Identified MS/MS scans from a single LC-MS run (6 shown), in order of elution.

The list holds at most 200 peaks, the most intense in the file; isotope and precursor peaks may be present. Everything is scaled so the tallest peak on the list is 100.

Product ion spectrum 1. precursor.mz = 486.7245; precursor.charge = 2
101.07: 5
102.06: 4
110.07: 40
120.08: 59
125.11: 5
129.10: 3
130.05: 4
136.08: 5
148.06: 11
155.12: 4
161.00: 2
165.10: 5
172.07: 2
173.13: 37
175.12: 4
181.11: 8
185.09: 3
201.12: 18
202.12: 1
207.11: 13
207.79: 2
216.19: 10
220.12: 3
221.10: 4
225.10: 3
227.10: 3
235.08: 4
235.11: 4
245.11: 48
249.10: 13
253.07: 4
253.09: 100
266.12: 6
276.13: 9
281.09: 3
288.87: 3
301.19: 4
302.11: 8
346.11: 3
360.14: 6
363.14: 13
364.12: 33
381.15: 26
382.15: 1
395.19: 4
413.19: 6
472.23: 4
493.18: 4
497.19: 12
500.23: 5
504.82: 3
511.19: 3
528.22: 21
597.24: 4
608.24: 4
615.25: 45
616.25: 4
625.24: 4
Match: LSFQHDPE (confidence 95%)
Modifications: none
Chemical formula: C43H61N11O15
Precursor error: -0.4 ppm
Bond coverage: 5 of 7
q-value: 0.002
Organism: Mus musculus
Peptide ends: one end was not made by the enzyme
Annotation: 101.07 = imm. Q; 102.06 = imm. E; 110.07 = imm. H; 120.08 = imm. F; 130.05 = y1-H2O; 148.06 = y1; 173.13 = a2; 201.12 = b2; 227.10 = y2-H2O; 245.11 = y2; 360.14 = y3; 381.15 = QHD internal; 382.15 = QHD internal+i; 413.19 = b7^2; 497.19 = y4; 500.23 = SFQH internal; 528.22 = FQHD internal; 608.24 = y5-NH3

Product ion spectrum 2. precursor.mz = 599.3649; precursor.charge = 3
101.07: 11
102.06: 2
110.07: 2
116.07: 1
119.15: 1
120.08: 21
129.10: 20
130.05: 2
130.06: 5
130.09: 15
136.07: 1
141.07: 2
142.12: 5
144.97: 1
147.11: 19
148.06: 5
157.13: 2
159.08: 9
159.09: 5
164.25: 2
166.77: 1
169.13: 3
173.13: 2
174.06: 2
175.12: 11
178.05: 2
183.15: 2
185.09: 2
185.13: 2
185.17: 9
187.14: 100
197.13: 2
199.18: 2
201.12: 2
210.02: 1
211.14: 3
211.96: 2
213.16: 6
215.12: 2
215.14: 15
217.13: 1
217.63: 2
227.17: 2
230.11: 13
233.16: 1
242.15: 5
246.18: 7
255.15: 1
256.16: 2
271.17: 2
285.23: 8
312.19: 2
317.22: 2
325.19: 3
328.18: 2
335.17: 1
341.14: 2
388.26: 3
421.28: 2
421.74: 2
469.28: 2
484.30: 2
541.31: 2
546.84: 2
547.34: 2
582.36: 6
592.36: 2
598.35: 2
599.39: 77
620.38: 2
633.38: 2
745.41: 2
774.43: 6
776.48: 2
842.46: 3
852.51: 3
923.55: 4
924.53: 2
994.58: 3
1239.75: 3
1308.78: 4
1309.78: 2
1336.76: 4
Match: TLTGALFQRPPLIAAVK (confidence 90%)
Modifications: none
Chemical formula: C84H142N22O21
Precursor error: +0.5 ppm
Bond coverage: 7 of 16
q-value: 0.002
Organism: Mus musculus
Peptide ends: one end was not made by the enzyme
Annotation: 101.07 = imm. Q; 120.08 = imm. F; 129.10 = y1-H2O; 130.09 = y1-NH3; 141.07 = TG-H2O internal; 147.11 = y1; 157.13 = AL-CO internal; 159.08 = TG internal; 183.15 = PL-CO internal; 185.13 = AL internal; 187.14 = a2; 197.13 = b2-H2O; 199.18 = LI-CO internal; 211.14 = PL internal; 215.14 = b2; 227.17 = LI internal; 230.11 = TGA internal; 242.15 = GAL internal; 246.18 = y2; 256.16 = IAA internal; 317.22 = y3; 388.26 = y4; 421.28 = PPLI internal; 546.84 = y10^2; 620.38 = y11^2; 1239.75 = y11

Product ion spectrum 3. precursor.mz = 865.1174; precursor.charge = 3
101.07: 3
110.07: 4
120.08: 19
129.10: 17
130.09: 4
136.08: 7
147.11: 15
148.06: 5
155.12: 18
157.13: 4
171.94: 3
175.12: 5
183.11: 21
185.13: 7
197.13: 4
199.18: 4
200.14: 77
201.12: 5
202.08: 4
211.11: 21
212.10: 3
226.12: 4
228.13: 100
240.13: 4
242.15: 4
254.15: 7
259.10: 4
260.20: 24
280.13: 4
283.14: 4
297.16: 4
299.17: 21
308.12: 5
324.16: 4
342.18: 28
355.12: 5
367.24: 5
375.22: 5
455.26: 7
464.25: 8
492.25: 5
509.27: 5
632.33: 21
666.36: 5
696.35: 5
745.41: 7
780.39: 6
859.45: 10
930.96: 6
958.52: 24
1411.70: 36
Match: NLNLALNSASAIGC(+57.02)HVVNIGAEDLK (confidence 90%)
Modifications: carbamidomethylation on C14
Chemical formula: C110H185N33O37S
Precursor error: -1.0 ppm
Bond coverage: 11 of 24
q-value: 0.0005
Organism: Mus musculus
Peptide ends: one end was not made by the enzyme
Annotation: 110.07 = imm. H; 129.10 = y1-H2O; 130.09 = y1-NH3; 147.11 = y1; 157.13 = LA-CO internal; 185.13 = LA internal; 200.14 = a2; 202.08 = NS internal; 211.11 = b2-NH3; 228.13 = b2; 242.15 = AIG internal; 260.20 = y2; 299.17 = NLA internal; 324.16 = b3-H2O; 342.18 = b3; 355.12 = GC(+57.02)H internal; 375.22 = y3; 455.26 = b4; 509.27 = b5-NH3; 632.33 = y6; 745.41 = y7; 859.45 = y8; 958.52 = y9; 1411.70 = y13

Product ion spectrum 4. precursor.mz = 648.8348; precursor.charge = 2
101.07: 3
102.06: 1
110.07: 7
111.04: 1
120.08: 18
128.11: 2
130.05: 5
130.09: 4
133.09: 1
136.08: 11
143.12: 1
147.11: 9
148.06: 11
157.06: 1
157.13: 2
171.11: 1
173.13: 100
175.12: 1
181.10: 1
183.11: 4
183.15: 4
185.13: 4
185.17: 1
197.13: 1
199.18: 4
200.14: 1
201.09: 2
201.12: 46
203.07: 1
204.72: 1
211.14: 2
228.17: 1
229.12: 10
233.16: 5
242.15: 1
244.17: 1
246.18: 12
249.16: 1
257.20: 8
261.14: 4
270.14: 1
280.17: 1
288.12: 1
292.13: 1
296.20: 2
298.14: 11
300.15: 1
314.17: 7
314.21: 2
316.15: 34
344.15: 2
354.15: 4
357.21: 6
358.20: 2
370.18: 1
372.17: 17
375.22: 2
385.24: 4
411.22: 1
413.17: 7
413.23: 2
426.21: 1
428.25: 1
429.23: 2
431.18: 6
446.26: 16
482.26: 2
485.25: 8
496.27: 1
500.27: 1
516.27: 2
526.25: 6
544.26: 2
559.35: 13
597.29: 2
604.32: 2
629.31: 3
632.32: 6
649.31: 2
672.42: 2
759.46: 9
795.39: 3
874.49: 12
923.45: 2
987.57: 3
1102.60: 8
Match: SFHIFYQLIE (confidence 85%)
Modifications: none
Chemical formula: C64H89N13O16
Precursor error: +0.0 ppm
Bond coverage: 7 of 9
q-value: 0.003
Organism: Mus musculus
Peptide ends: one end was not made by the enzyme
Annotation: 101.07 = imm. Q; 102.06 = imm. E; 110.07 = imm. H; 120.08 = imm. F; 130.05 = y1-H2O; 136.08 = imm. Y; 148.06 = y1; 261.14 = y2; 354.15 = b3-H2O; 372.17 = b3; 485.25 = b4; 632.32 = b5; 795.39 = b6; 923.45 = b7

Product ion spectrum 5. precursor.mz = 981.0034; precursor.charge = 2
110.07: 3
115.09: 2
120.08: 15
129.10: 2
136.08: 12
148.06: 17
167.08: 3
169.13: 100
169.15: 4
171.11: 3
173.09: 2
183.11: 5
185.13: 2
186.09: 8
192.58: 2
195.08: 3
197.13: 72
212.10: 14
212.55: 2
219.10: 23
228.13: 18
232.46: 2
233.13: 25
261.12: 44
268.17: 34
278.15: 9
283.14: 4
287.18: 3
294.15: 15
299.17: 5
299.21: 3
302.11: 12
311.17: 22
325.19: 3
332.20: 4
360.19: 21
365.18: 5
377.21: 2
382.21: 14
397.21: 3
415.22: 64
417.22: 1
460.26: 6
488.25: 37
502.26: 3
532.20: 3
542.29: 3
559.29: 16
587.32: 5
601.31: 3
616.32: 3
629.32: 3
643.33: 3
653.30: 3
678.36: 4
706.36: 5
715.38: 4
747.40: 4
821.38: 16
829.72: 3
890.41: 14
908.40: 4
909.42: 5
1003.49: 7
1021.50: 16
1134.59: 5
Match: GAVPYVQAFDSLLANPVAE (confidence 85%)
Modifications: none
Chemical formula: C90H137N21O28
Precursor error: -1.0 ppm
Bond coverage: 8 of 18
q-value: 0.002
Organism: Mus musculus
Peptide ends: one end was not made by the enzyme
Annotation: 120.08 = imm. F; 136.08 = imm. Y; 148.06 = y1; 219.10 = y2; 228.13 = b3; 268.17 = AVP internal; 283.14 = ANP internal; 299.17 = VQA internal; 311.17 = NPV internal; 325.19 = b4; 360.19 = VPY internal; 382.21 = ANPV internal; 397.21 = y4-H2O; 415.22 = y4; 460.26 = a5; 488.25 = b5; 587.32 = b6; 706.36 = PYVQAF internal; 715.38 = b7

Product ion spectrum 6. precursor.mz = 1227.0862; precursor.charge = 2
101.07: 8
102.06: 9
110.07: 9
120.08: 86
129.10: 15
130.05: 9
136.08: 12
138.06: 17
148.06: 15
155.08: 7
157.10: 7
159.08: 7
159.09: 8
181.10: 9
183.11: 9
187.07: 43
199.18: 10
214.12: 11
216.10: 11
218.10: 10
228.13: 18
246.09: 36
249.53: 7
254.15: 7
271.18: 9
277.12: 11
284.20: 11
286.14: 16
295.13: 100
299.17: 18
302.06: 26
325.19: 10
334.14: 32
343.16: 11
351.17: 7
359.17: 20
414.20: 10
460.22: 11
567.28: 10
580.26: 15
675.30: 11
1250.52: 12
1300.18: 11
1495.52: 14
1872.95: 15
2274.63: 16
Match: NMITGTSQADC(+57.02)AVLIVAAGVGEFE (confidence 90%)
Modifications: carbamidomethylation on C11
Chemical formula: C104H169N27O37S2
Precursor error: -1.5 ppm
Bond coverage: 7 of 23
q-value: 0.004
Peptide ends: one end was not made by the enzyme
Annotation: 101.07 = imm. Q; 102.06 = imm. E; 120.08 = imm. F; 129.10 = GV-CO internal; 130.05 = y1-H2O; 148.06 = y1; 157.10 = GV internal; 159.08 = TG internal; 187.07 = AD internal; 214.12 = GVG internal; 216.10 = SQ internal; 218.10 = a2; 228.13 = AGV internal; 246.09 = b2; 277.12 = y2-H2O; 284.20 = AVL internal; 286.14 = VGE internal; 295.13 = y2; 299.17 = VAAG internal; 334.14 = GEF internal; 343.16 = GVGE internal; 359.17 = b3; 460.22 = b4; 580.26 = y5; 1250.52 = b12

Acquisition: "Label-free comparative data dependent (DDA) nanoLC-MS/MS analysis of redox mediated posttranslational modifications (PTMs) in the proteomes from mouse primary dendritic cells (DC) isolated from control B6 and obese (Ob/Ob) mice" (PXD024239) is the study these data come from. The sample under study is from Mus musculus. Splenic dendritic cells (Flt3-L expanded) lysed; reduced (TCEP), alkylated (iodoacetamide), digested with Lys-C, trypsin and Glu-C; C18 desalted. Easy nLC 1000, 120 min gradient, Q Exactive HF positive DDA top15 HCD; technical duplicates. The protease here was trypsin. Instrument: Q Exactive HF.